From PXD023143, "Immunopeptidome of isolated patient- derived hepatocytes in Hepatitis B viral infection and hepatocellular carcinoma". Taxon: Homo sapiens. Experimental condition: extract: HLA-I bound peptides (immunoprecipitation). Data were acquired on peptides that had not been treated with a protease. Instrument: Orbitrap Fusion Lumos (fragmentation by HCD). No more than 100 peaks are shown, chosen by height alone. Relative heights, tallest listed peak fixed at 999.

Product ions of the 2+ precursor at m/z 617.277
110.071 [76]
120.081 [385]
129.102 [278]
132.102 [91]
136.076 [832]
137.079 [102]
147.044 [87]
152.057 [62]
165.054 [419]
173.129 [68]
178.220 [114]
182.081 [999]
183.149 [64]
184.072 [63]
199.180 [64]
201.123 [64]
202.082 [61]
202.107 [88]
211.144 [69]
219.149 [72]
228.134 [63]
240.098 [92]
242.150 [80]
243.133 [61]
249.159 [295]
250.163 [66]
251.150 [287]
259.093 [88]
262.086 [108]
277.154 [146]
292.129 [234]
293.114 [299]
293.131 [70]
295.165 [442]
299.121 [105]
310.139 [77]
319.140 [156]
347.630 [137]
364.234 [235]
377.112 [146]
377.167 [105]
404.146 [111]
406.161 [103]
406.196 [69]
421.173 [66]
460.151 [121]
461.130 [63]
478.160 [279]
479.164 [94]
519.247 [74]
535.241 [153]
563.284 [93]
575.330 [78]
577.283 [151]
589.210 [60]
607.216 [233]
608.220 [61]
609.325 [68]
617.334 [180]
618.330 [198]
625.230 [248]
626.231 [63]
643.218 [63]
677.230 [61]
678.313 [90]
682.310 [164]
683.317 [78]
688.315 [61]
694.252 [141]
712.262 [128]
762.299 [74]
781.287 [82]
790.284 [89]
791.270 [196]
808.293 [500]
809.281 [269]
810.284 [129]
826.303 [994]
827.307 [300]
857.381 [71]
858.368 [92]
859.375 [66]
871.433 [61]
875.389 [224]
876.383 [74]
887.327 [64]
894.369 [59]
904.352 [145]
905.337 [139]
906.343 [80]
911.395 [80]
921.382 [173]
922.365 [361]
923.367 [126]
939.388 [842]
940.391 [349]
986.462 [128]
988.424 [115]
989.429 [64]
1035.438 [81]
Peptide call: NM(ox)DTFSNLLY 99%
Mods: oxidation on M2
Formula: C54H80N12O19S
Monoisotopic mass: 1232.5383 Da
Explained intensity: 55%
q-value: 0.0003
Residues whose order the peaks leave open: N1-M2
Fragment assignments:
y1 +Y: 182.081
y2 +L: 295.165
y5 +SNL: 609.325
b2 +NM(ox): 262.086
b3 +D: 377.112
b4 +T: 478.160
b5 +F: 625.230
b6 +S: 712.262
b7 +N: 826.303
b8 +L: 939.388
y2-H2O: 277.154
b4-H2O: 460.151
b4-NH3: 461.130
b5-H2O: 607.216
b6-H2O: 694.252
b7-H2O: 808.293
b7-NH3: 809.281
b8-CH4SO: 875.389
b8-H2O: 921.382
b8-NH3: 922.365
b9-NH3: 1035.438
a8: 911.395
internal SN-H2O: 184.072
internal SN: 202.082
internal NL: 228.134
imm(F): 120.081
imm(Y): 136.076
imm(Y) iso1: 137.079
b4 iso1: 479.164
b5-H2O iso1: 608.220
b5 iso1: 626.231
b7-NH3 iso1: 810.284
b7 iso1: 827.307
b8-NH3 iso1: 923.367
b8 iso1: 940.391